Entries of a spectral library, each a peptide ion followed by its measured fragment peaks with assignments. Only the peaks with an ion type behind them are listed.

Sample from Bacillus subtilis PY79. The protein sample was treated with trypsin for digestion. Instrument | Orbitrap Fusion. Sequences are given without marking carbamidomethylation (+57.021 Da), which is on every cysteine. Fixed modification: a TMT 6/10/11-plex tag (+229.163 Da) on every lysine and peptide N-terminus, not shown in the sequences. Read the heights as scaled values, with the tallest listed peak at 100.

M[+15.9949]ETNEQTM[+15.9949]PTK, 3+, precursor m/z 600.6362
101.071; 4 imm. Q | 102.055; 4 imm. E
230.170; 28 intact tag | 376.276; 31 y1
377.206; 5 b1 | 442.251; 5 b2-CH4SO
459.313; 4 y2-H2O | 477.324; 22 y2
506.249; 8 b2 | 543.298; 5 b3-CH4SO
556.367; 5 y3-H2O | 574.378; 100 y3
607.298; 12 b3 | 657.343; 15 b4-CH4SO
657.414; 14 y4-CH4SO | 721.341; 26 b4
721.414; 3 y4 | 758.463; 7 y5-CH4SO
786.385; 20 b5-CH4SO | 832.367; 5 b5-H2O
850.384; 29 b5 | 914.442; 12 b6-CH4SO
978.443; 5 b6 | 1061.476; 9 b7-H2O
Conf.: confident

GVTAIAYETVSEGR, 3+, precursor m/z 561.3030
102.055; 3 imm. E | 136.076; 53 imm. Y
173.129; 5 internal VT-CO | 175.119; 9 y1
201.123; 3 internal VT | 207.113; 9 internal AY-CO
215.114; 5 y2-NH3 | 230.170; 17 intact tag
232.141; 15 y2 | 235.108; 3 internal AY
265.118; 6 internal YE-CO | 293.114; 6 internal YE
358.265; 4 a2 | 361.183; 5 y3
386.261; 11 b2 | 431.189; 5 y4-NH3
448.216; 27 y4 | 459.314; 3 a3
469.298; 8 b3-H2O | 487.308; 27 b3
530.351; 14 a4 | 540.335; 7 b4-H2O
547.284; 17 y5 | 558.346; 100 b4
643.435; 10 a5 | 648.332; 45 y6
671.430; 66 b5 | 714.472; 4 a6
742.467; 62 b6 | 759.364; 15 y7-H2O
777.375; 29 y7 | 905.529; 6 b7
922.426; 6 y8-H2O | 940.437; 21 y8
993.465; 4 y9-H2O | 1011.474; 13 y9
Conf.: confident

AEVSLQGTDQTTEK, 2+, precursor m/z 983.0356
230.170; 100 intact tag | 273.213; 18 a1
301.207; 24 b1 | 376.276; 53 y1
402.256; 19 a2 | 430.250; 75 b2
501.324; 16 a3 | 505.319; 16 y2
529.319; 37 b3 | 588.357; 12 y3-H2O
598.340; 11 b4-H2O | 606.366; 14 y3
616.352; 46 b4 | 701.440; 12 a5
707.414; 10 y4 | 711.423; 7 b5-H2O
729.437; 19 b5 | 817.466; 3 y5-H2O
818.449; 8 y5-NH3 | 829.502; 4 a6
835.474; 18 y5 | 857.492; 16 b6
914.518; 6 b7 | 950.506; 6 y6
1108.569; 12 y8 | 1130.591; 13 b9
1219.610; 10 y9-NH3
Conf.: confident

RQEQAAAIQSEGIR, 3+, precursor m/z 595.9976
175.119; 79 y1 | 230.170; 77 intact tag
345.225; 31 y3 | 561.300; 40 y5
615.378; 22 a3 | 626.346; 15 b3-NH3
643.373; 46 b3 | 671.352; 10 y6-H2O
672.335; 20 y6-NH3 | 689.359; 57 y6
743.437; 23 a4 | 754.408; 24 b4-NH3
771.434; 41 b4 | 802.443; 30 y7
814.474; 37 a5 | 825.443; 24 b5-NH3
842.470; 51 b5 | 873.480; 30 y8
885.511; 42 a6 | 896.483; 13 b6-NH3
913.513; 78 b6 | 944.517; 24 y9
956.551; 37 a7 | 967.518; 16 b7-NH3
984.543; 100 b7 | 1015.553; 15 y10
1097.629; 34 b8 | 1225.690; 28 b9
1498.778; 13 b12 | 1785.975; 69 precursor
Conf.: confident

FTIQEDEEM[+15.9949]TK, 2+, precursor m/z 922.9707
120.081; 4 imm. F | 230.170; 100 intact tag
349.245; 22 a1 | 376.276; 41 y1
377.239; 32 b1 | 450.293; 11 a2
460.277; 6 b2-H2O | 477.324; 15 y2
478.288; 48 b2 | 560.362; 16 y3-CH4SO
563.377; 10 a3 | 573.361; 5 b3-H2O
591.372; 22 b3 | 689.405; 8 y4-CH4SO
691.435; 5 a4 | 719.431; 21 b4
818.449; 14 y5-CH4SO | 820.480; 4 a5
848.473; 11 b5 | 890.974; 23 precursor-CH4SO(2+)
933.476; 9 y6-CH4SO | 935.511; 3 a6
963.501; 28 b6 | 1062.518; 8 y7-CH4SO
1064.550; 6 a7 | 1092.545; 13 b7
1190.578; 6 y8-CH4SO | 1193.589; 8 a8
1221.590; 11 b8 | 1303.662; 4 y9-CH4SO
1304.626; 3 b9-CH4SO | 1404.711; 4 y10-CH4SO
Conf.: confident